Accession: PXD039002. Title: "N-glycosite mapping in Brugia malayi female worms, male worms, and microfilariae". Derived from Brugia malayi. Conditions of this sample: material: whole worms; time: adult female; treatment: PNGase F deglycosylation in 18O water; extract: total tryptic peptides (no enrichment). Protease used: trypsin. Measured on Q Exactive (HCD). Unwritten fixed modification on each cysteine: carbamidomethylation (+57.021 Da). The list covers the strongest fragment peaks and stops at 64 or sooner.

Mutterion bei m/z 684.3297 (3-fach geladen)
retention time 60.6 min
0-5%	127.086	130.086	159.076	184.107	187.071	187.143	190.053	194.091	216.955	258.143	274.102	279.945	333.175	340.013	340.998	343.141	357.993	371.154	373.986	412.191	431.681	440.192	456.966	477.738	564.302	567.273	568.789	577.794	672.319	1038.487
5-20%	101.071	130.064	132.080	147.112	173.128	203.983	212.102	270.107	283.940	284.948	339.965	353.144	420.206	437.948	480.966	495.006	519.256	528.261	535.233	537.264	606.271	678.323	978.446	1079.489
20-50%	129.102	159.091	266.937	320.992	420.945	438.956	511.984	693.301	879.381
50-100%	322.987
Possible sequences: {"QTMKPGDTITVWSADSGEK": 0.99}
Backbone bonds with an ion: 9 of 18; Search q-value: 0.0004; From protein: BMA-LMN-1, isoform c (Bma-lmn-1, A0A1I9G628); Order not fixed by the main ion series: Q1-I9, G17-E18
Explained peaks: y8 879.381, y7 693.301, y1-H2O 129.102, imm. W 159.091, y6 606.271, y4 420.206, internal PGD 270.107, y9 978.446, y1 147.112, precursor-H2O+++ 678.323, y10 1079.489, b10-H2O++ 528.261, y5 535.233, b2-H2O 212.102, b10++ 537.264, a1 101.071, b11-H2O++ 577.794, y8-NH3++ 431.681, b9-H2O++ 477.738, y3 333.175, b3-H2O 343.141, y1-NH3 130.086, internal PGDT 371.154, y8++ 440.192, y2-H2O 258.143, internal GDT 274.102